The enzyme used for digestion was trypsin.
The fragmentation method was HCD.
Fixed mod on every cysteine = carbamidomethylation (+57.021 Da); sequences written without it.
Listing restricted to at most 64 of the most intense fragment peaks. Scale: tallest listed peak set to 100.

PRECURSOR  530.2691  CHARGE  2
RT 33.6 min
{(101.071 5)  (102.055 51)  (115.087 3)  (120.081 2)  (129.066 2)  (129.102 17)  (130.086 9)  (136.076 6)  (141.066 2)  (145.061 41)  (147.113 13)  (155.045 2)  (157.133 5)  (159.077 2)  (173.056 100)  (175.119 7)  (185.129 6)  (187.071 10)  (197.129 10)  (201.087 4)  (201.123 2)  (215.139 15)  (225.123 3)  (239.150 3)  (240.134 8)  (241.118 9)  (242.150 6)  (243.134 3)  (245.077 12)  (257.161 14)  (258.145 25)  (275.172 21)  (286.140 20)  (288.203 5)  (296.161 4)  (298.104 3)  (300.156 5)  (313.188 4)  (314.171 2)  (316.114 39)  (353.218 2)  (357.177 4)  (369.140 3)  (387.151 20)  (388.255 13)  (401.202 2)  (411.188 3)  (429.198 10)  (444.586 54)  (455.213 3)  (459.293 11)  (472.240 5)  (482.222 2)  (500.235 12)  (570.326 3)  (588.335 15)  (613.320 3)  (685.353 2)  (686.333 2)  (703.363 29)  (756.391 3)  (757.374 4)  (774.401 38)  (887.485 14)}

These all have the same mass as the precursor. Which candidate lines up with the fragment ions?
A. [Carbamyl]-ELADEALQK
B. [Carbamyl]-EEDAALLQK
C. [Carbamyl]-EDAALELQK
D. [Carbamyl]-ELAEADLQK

Select A ([Carbamyl]-ELADEALQK). Matched b and y fragment ions: 11 for A, 5 for B, 5 for C and 9 for D.

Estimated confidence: very strong, 99%
Peaks accounted for: b1 (173.056), imm. E (102.055), a1 (145.061), internal-ADE (316.114), y7 (774.401), y6 (703.363), a2 (258.145), y2 (275.172), b2 (286.140), internal-ADEA (387.151), y1-H2O (129.102), y5 (588.335), y8 (887.485), y2-H2O (257.161), y3 (388.255), y1 (147.113), internal-DE (245.077), y4 (459.293), internal-LADE (429.198), internal-AD (187.071), y1-NH3 (130.086), internal-LQ (242.150), internal-LA (185.129), imm. Q (101.071), internal-LAD (300.156), internal-LA-CO (157.133), y7-NH3 (757.374), internal-EA (201.087), internal-EAL-H2O (296.161), internal-ALQ (313.188), b3 (357.177), internal-ADE-H2O (298.104), y5-H2O (570.326), y7-H2O (756.391), y6-H2O (685.353), internal-AD-CO (159.077), internal-EAL (314.171), y6-NH3 (686.333)